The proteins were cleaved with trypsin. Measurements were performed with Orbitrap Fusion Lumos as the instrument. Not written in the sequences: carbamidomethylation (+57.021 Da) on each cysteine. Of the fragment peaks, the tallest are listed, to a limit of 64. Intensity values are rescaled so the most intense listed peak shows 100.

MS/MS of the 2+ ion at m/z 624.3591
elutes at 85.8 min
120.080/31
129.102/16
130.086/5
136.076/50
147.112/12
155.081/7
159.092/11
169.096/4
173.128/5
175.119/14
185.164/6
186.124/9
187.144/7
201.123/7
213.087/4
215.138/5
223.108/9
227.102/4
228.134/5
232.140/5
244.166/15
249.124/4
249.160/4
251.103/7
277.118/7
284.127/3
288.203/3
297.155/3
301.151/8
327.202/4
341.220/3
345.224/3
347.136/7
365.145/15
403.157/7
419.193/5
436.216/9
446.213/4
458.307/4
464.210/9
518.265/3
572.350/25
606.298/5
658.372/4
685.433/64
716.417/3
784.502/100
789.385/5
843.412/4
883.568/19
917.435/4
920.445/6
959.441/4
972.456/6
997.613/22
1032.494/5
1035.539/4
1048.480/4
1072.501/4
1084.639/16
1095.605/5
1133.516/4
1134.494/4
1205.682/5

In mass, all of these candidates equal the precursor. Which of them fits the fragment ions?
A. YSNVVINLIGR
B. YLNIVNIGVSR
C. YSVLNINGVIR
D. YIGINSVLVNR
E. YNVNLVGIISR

The answer is A.

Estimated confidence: 0.99
Labelled peaks: {"784.502": "y7", "685.433": "y6", "136.076": "imm(Y)", "572.350": "y5", "997.613": "y9", "883.568": "y8", "1084.639": "y10", "365.145": "b3", "175.119": "y1", "464.210": "b4", "223.108": "a2", "436.216": "a4", "301.151": "int. SNV", "251.103": "b2", "347.136": "b3-H2O", "232.140": "y2", "228.134": "int. IN", "327.202": "int. VIN", "458.307": "y4", "345.224": "y3", "341.220": "int. INL"}